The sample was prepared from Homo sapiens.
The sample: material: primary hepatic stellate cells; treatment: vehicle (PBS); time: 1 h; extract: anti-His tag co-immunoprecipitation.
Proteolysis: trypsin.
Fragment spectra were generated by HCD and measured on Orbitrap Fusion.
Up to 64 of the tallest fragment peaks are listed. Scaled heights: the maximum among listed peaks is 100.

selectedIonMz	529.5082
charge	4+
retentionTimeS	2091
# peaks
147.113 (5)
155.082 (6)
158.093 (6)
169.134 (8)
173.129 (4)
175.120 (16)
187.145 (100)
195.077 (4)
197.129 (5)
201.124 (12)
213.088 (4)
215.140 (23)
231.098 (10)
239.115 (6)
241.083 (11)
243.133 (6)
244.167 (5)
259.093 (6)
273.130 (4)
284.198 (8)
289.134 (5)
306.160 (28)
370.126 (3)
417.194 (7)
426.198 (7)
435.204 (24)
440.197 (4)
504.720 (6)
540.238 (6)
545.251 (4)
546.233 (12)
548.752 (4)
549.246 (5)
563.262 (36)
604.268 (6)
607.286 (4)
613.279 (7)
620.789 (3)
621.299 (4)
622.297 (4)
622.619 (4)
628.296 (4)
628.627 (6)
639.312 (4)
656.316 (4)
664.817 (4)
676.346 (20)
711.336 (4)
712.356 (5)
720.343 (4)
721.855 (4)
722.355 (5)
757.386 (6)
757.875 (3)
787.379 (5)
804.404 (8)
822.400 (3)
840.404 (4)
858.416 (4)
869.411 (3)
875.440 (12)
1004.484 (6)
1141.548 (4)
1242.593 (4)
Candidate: TLEEEAK[+72.0211]THEAQIQEMR, 0.75; another sequence or form, 0.25
Neutral mass: 2114.004 Da
Peak identities: {"158.093": "y1-NH3", "175.120": "y1", "187.145": "a2", "197.129": "b2-H2O", "215.140": "b2", "231.098": "EE-CO internal", "239.115": "TH internal", "241.083": "EE-H2O internal", "243.133": "LE internal", "259.093": "EE internal", "273.130": "y4-H2O 2+", "289.134": "y2-NH3", "306.160": "y2", "417.194": "y3-H2O", "435.204": "y3", "545.251": "y4-H2O", "546.233": "y4-NH3", "563.262": "y4", "613.279": "y10-NH3 2+", "620.789": "b10 2+", "656.316": "b11 2+", "676.346": "y5", "711.336": "b12-H2O 2+", "720.343": "b12 2+", "721.855": "y11 2+", "722.355": "y11 2+ isotope", "757.386": "y12 2+", "787.379": "y6-NH3", "804.404": "y6", "858.416": "y7-NH3", "875.440": "y7", "1004.484": "y8", "1141.548": "y9", "1242.593": "y10"}